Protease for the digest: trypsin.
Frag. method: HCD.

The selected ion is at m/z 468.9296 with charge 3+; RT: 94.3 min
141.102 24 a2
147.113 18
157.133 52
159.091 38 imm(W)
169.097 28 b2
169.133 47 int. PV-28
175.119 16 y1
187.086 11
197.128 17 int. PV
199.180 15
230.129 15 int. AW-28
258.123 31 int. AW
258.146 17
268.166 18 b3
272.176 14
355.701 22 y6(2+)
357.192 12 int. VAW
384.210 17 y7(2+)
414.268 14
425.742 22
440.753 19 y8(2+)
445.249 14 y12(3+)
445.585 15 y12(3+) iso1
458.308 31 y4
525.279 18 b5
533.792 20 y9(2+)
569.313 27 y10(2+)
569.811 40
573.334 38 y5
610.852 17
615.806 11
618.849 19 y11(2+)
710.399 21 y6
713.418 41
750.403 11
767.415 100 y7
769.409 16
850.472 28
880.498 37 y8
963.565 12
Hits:
#1 APVAWIGHDLVAR | 0.99
Chemical formula: C65H101N19O16 | Precursor error: -0.3 ppm | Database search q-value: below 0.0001 | Measured neutral mass: 1403.767 Da | Residues whose order the peaks leave open: L10-A12
Another precursor seems to contribute: AISAVIHGLEGPIK, charge 3, m/z 468.95; its peaks: y1 147.113, y4 414.268, y7 713.418, y8 850.472, y9 963.565